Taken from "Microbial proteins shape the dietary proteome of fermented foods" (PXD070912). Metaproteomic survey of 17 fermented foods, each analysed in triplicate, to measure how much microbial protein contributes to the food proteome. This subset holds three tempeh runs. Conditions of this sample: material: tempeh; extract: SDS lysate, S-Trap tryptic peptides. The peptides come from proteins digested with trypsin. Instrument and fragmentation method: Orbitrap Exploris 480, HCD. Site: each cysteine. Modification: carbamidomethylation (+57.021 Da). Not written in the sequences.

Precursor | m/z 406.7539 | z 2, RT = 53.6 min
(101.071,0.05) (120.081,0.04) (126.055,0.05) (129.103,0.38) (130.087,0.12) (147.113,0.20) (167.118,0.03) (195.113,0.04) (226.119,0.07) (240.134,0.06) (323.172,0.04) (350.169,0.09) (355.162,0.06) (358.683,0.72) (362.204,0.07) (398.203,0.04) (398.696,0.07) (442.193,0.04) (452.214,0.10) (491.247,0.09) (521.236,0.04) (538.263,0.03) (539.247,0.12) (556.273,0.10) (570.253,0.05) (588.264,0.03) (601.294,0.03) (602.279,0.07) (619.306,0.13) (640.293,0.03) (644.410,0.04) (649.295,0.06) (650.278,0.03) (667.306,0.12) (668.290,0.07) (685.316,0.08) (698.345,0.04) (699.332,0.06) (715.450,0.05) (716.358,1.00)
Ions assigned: y5 644.410, y6 715.450
Potential peptides:
1) PADLIKR (tentative, 45%)
2) PARLVEK (speculative, 15%)
3) other (tentative, 40%)
The evidence is split between these peptides.
Precursor neutral mass: 811.493 Da